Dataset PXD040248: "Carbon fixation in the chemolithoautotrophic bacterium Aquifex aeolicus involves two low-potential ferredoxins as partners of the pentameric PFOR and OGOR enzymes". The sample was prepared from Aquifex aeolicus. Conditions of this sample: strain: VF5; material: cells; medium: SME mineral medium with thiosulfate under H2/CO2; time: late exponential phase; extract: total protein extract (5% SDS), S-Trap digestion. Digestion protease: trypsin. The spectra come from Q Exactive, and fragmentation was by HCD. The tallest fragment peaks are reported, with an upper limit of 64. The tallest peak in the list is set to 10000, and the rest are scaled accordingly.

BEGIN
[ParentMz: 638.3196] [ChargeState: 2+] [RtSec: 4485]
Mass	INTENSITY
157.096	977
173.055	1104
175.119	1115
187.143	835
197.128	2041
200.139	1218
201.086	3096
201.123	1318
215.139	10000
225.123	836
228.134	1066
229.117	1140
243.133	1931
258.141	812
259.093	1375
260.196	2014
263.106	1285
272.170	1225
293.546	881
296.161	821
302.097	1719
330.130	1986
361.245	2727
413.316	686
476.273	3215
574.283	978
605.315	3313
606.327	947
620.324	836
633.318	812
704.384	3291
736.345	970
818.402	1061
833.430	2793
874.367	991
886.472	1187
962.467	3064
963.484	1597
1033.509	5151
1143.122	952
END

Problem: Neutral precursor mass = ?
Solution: Neutral mass = 2 × (m/z − 1.00728) = 1274.625 Da.

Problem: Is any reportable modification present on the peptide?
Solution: Yes. Modification list: deamidation on N8.

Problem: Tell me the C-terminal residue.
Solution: K (lysine).

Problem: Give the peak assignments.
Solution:
* 260.196 = y2
* 361.245 = y3
* 476.273 = y4
* 605.315 = y5
* 704.384 = y6
* 833.430 = y7
* 962.467 = y8
* 1033.509 = y9
* 243.133 = b2
* 225.123 = b2-H2O
* 296.161 = b3-H2O
* 215.139 = a2
* 201.086 = int AE
* 201.123 = int EV-CO
* 229.117 = int EV
* 259.093 = int EE
* 330.130 = int AEE

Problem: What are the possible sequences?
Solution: ELAEEVEN(+0.98)TIK (confidence 0.99)

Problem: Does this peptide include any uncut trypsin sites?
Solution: No.

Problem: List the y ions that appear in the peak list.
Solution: y2, y3, y4, y5, y6, y7, y8 and y9.

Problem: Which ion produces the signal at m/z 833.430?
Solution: At m/z 833.430 the ion is y7, which denotes the last 7 residues (EVENTIK), charge 1+.